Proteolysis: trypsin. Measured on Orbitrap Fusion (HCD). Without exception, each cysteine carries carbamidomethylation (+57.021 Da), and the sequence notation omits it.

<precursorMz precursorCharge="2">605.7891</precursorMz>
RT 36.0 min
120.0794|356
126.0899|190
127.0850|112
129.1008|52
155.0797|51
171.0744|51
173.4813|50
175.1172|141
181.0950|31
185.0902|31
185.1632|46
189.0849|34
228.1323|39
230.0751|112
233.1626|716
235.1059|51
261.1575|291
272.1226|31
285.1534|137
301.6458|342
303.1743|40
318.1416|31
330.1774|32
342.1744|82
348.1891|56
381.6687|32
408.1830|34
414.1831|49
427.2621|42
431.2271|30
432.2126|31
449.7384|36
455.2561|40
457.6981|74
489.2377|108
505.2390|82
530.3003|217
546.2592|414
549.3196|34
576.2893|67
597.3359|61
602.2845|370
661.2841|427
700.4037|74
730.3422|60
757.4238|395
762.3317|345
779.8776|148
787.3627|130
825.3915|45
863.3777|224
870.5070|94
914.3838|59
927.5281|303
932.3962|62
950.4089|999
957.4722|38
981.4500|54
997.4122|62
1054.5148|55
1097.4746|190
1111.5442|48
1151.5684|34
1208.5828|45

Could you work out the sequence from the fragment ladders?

With m/z 605.7891 and charge 2+, the precursor has a neutral mass of 1209.564 Da.

Here is the y series, read from the C-terminus and starting from water plus a proton (19.018):
y1 175.1172: +156.0994 = R
y3 432.2126: +257.0954 = a gap that fits C(+57.02) + P, or E + Q (order open)
y4 489.2377: +57.0251 = G
y5 546.2592: +57.0215 = G
y6 661.2841: +115.0249 = a gap consistent with D
y7 762.3317: +101.0476 = T
y8 863.3777: +101.0460 = T
y9 950.4089: +87.0312 = S
y10 1097.4746: +147.0657 = F
Last y ion to MH+: 113.10 = L/I

b series, N-terminal end first, starting from the mass of a proton (1.007):
b2 261.1575: +260.1502 = a gap that fits F + L/I (order open)
b3 348.1891: +87.0316 = S

Combined: LFSTT[115.0249 Da]GG[257.0954 Da]R. These steps give only the mass of each gap. Leu and Ile weigh the same, so both are written L.

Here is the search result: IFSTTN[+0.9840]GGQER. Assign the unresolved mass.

N[+0.9840] weighs 115.027, for the gap of 115.0249.
QE weighs 257.101, for the gap of 257.0954.
The whole peptide comes to 1209.563 Da, against 1209.564 measured.

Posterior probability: 0.99
Assigned peaks:
  120.0794 imm. F
  171.0744 internal-ST-H2O
  175.1172 y1
  189.0849 internal-ST
  230.0751 internal-N[+0.9840]GG
  233.1626 a2
  235.1059 internal-FS
  261.1575 b2
  330.1774 b3-H2O
  348.1891 b3
  381.6687 y7++
  431.2271 b4-H2O
  432.2126 y3
  489.2377 y4
  546.2592 y5
  661.2841 y6
  762.3317 y7
  863.3777 y8
  932.3962 y9-H2O
  950.4089 y9
  1097.4746 y10